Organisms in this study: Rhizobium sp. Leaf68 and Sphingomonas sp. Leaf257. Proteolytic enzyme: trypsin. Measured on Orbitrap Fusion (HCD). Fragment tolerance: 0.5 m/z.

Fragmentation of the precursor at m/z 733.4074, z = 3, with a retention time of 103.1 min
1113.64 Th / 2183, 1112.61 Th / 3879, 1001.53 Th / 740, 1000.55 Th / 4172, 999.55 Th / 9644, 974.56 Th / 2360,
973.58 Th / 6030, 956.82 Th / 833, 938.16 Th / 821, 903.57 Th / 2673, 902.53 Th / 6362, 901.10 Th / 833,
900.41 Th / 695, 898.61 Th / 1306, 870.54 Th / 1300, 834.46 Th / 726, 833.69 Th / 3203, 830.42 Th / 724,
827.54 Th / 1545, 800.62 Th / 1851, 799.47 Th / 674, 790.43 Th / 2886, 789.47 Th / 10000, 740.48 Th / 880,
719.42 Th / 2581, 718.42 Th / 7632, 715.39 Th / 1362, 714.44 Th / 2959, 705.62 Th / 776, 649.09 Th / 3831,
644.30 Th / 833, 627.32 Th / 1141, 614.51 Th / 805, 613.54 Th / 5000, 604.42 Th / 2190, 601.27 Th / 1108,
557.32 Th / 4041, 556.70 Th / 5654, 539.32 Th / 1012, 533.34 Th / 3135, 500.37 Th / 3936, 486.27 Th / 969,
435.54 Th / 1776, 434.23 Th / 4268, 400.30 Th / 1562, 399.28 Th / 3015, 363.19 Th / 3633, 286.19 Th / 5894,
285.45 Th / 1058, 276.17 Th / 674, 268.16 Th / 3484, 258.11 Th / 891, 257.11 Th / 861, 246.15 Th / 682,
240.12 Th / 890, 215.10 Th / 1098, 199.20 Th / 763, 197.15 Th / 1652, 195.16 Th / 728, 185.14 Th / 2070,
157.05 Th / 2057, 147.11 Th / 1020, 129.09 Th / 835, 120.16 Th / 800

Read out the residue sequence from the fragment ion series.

The precursor's neutral mass is 2197.200 Da, given m/z 733.4074 and charge 3+.

y fragments, read from the C-terminus, starting with one water and one proton (19.018):
y1 147.11: +128.09 = K/Q
y2 276.17: +129.06 = E
y3 363.19: +87.02 = S
y4 434.23: +71.04 = A
y5 533.34: +99.11 = V
y6 604.42: +71.08 = A
y7 718.42: +114.00 = N
y8 789.47: +71.05 = A
y9 902.53: +113.06 = L/I
y10 973.58: +71.05 = A
Subtract the last y ion from the whole peptide (MH+): 1224.63 = an unresolved gap

b ladder (N-terminus first), start = proton (1.007):
b2 215.10: +214.09 = tentatively D + V, or L/I + T, order unknown
b3 286.19: +71.09 = A
b4 399.28: +113.09 = L/I
b5 486.27: +86.99 = S
b6 557.32: +71.05 = A
b8 799.47: +242.15 = tentatively E + L/I, or K/Q + N, order unknown
b9 870.54: +71.07 = A
b10 999.55: +129.01 = E
b11 1112.61: +113.06 = L/I

b 1112.61 plus y 973.58 differs from the neutral mass plus two protons by 113.02 = L/I

Result: <gap 214.09>ALSA<gap 242.15>AELLALANAVASE(K/Q), incomplete where a mass is shown. L stands for leucine or isoleucine, which have the same mass.

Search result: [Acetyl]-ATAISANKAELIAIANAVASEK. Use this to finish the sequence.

[Acetyl]-AT accounts for the 214.09 gap (calc. 214.095).
NK accounts for the 242.15 gap (calc. 242.138).
The whole peptide comes to 2197.195 Da, against 2197.200 measured.

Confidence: near certain
Annotated peaks: 789.47 is y8, 999.55 is b10, 718.42 is y7, 902.53 is y9, 973.58 is y10, 286.19 is b3, 556.70 is b11^2+, 613.54 is b12^2+, 434.23 is y4, 1000.55 is b10 isotope, 557.32 is b6, 500.37 is b10^2+, 1112.61 is b11, 649.09 is b13^2+, 363.19 is y3, 268.16 is b3-H2O, 833.69 is b17^2+, 533.34 is y5, 399.28 is b4, 790.43 is y8 isotope, 903.57 is y9 isotope, 719.42 is y7 isotope, 974.56 is y10 isotope, 604.42 is y6, 1113.64 is b11 isotope, 197.15 is b2-H2O, 870.54 is b9, 215.10 is b2, 147.11 is y1, 539.32 is b6-H2O, 486.27 is b5, 258.11 is a3 or y2-H2O, 129.09 is y1-H2O, 705.62 is b14^2+, 900.41 is y18^2+, 276.17 is y2, 799.47 is b8